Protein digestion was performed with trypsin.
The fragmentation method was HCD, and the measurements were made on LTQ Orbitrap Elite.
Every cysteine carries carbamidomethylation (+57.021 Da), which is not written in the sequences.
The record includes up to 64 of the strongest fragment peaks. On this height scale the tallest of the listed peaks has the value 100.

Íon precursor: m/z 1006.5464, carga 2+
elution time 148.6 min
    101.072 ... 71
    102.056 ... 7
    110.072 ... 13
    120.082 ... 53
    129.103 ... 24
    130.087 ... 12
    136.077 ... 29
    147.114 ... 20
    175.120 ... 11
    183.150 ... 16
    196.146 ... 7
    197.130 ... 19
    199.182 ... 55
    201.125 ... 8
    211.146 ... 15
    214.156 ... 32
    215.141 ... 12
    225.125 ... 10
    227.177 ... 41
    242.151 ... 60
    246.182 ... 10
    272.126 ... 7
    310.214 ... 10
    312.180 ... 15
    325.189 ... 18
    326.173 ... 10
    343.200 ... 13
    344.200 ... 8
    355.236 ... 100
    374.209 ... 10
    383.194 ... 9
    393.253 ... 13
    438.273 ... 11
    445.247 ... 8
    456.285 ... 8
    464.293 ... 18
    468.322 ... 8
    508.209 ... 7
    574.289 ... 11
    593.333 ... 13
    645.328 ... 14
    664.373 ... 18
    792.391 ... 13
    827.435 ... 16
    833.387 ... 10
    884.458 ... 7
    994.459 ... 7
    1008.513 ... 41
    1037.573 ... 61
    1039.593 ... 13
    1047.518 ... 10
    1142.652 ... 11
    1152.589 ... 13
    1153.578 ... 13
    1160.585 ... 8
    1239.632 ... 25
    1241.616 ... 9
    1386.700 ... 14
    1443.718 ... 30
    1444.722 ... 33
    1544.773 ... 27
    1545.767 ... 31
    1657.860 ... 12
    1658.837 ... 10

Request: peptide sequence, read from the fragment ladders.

The precursor ion (m/z 1006.5464, charge 2+) has a neutral mass of 2011.078 Da.

For the y series, read from the C-terminus and start from water plus a proton (19.018):
y1 147.114: +128.096 = K
y2 246.182: +99.068 = V
y3 393.253: +147.071 = F
y4 464.293: +71.040 = A
y5 593.333: +129.040 = E
y6 664.373: +71.040 = A
y7 827.435: +163.062 = Y
y9 1037.573: +210.138 = a gap that may be L/I + P (this step gives no order)
y11 1239.632: +202.059 = a gap that may be A + M, or D + S (this step gives no order)
y12 1386.700: +147.068 = F
y13 1443.718: +57.018 = G
y14 1544.773: +101.055 = T
y15 1657.860: +113.087 = L/I
Mass difference, last y ion to MH+: 354.23 = residues not identified by this step

b series, N-terminal end first, starting from the mass of a proton (1.007):
b2 227.177: +226.170 = perhaps L/I + L/I
b3 355.236: +128.059 = Q
b4 468.322: +113.086 = L/I

Reading, N- to C-terminus: <gap 226.170>QLTGF<gap 202.059><gap 210.138>YAEAFVK (unresolved stretches are given as masses). Each L may be isoleucine.

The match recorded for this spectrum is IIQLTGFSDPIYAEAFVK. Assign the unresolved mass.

226.170: II, 226.168 by calculation
202.059: SD, 202.059 by calculation
210.138: PI, 210.137 by calculation
Peptide mass: 2011.067 Da (calculated).

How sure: 99%
Peaks accounted for:
- 101.072: Q immonium
- 102.056: E immonium
- 120.082: F immonium
- 129.103: y1-H2O
- 130.087: y1-NH3
- 136.077: Y immonium
- 147.114: y1
- 183.150: internal PI-CO
- 197.130: internal LT-H2O
- 199.182: a2
- 211.146: internal PI
- 214.156: internal IQ-CO
- 215.141: internal LT
- 227.177: b2
- 242.151: internal IQ
- 246.182: y2
- 272.126: internal AEA
- 325.189: internal QLT-H2O
- 326.173: internal DPI
- 343.200: internal QLT
- 355.236: b3
- 374.209: internal PIY
- 393.253: y3
- 445.247: internal PIYA
- 456.285: internal IQLT
- 464.293: y4
- 468.322: b4
- 574.289: internal PIYAE
- 593.333: y5
- 645.328: internal PIYAEA
- 664.373: y6
- 827.435: y7
- 884.458: y16-H2O++
- 1037.573: y9
- 1239.632: y11
- 1386.700: y12
- 1443.718: y13
- 1444.722: y13 isotope
- 1544.773: y14
- 1545.767: y14 isotope
- 1657.860: y15